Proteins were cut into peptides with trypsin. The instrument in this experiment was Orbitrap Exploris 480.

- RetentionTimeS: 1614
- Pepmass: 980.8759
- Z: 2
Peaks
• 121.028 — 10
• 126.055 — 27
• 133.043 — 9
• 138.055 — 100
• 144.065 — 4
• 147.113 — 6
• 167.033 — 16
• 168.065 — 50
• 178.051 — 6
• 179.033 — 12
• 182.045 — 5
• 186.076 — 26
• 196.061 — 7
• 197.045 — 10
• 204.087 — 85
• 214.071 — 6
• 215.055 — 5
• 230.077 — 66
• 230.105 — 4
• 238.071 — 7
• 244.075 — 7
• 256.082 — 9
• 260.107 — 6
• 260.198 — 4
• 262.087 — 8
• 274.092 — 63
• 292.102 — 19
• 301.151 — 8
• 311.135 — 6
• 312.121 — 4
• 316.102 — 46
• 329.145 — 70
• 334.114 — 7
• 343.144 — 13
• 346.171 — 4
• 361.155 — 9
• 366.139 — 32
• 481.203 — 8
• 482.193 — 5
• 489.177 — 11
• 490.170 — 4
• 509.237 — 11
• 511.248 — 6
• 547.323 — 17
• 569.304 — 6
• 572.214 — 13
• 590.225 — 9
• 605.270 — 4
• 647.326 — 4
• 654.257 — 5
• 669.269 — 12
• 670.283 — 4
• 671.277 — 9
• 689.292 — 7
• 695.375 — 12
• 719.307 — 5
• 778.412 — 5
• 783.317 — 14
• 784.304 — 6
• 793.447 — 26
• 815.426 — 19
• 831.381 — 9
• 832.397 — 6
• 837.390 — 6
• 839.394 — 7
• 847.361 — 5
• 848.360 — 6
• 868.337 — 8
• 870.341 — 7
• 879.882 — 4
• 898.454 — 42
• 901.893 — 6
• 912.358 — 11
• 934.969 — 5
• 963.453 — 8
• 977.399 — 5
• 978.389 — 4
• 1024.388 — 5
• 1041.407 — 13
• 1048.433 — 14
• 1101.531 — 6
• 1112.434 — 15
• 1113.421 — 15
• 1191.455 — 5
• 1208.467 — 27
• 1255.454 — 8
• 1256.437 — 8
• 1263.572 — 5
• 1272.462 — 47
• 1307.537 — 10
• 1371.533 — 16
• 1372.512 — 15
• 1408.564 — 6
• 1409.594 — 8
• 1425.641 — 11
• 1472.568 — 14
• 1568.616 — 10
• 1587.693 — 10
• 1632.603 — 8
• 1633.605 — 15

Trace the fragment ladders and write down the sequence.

Taking the precursor at m/z 980.8759 with its charge of 2+, we get a neutral mass of 1959.737 Da.

From a start of water plus a proton (19.018), the y ions read from the C-terminal end:
y1 147.113: +128.095 = K
y(n) 509.237: +362.124 = a stretch that the mass alone does not identify
y(n) 669.269: +160.032 = C(+57.02)
y(n) 783.317: +114.048 = N
y(n) 912.358: +129.041 = E
y(n) 1041.407: +129.049 = E
y(n) 1112.434: +71.027 = A
y(n) 1272.462: +160.028 = C(+57.02)
y(n) 1371.533: +99.071 = V
y(n) 1472.568: +101.035 = T
y(n) 1632.603: +160.035 = C(+57.02)
MH+ exceeds the last y ion by 328.14, corresponding to a stretch that the mass alone does not identify

In the b series, reading runs from the N-terminus and begins at a proton (1.007):
b2 230.077: +229.070 = a gap consistent with D + N
b3 329.145: +99.068 = V
b4 489.177: +160.032 = C(+57.02)
b5 590.225: +101.048 = T
b6 689.292: +99.067 = V

Sequence with mass gaps: {229.070}VC(+57.02)TVC(+57.02)AEENC(+57.02){362.124}K.

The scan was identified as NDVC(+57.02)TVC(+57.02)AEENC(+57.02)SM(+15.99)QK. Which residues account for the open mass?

229.070 = ND (calculated 229.070)
362.124 = SM(+15.99)Q (calculated 362.126)
The peptide's calculated mass is 1959.743 Da.

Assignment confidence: 99%
Annotated peaks: {"b(3)": 329.145, "b(2)": 230.077, "y(10)": 1272.462, "y(10)-CH4SO": 1208.467, "y(11)": 1371.533, "y(13) isotope": 1633.605, "y(9)": 1112.434, "y(12)": 1472.568, "y(9)-CH4SO": 1048.433, "y(6)": 783.317, "internal VC(+57.02)T-H2O": 343.144, "y(8)": 1041.407, "b(5)-H2O": 572.214, "y(5)": 669.269, "y(7)": 912.358, "b(4)": 489.177, "y(4)": 509.237, "y(13)-CH4SO": 1568.616, "y(11)-CH4SO": 1307.537, "b(5)": 590.225, "b(6)-H2O": 671.277, "imm(C(cam))": 133.043, "internal VC(+57.02)T": 361.155, "y(13)": 1632.603, "a(3)": 301.151, "y(10)-NH3": 1255.454, "b(6)": 689.292, "y(1)": 147.113, "y(7)-CH4SO": 848.360, "b(3)-H2O": 311.135, "y(8)-CH4SO": 977.399, "y(5)-CH4SO": 605.270, "b(3)-NH3": 312.121}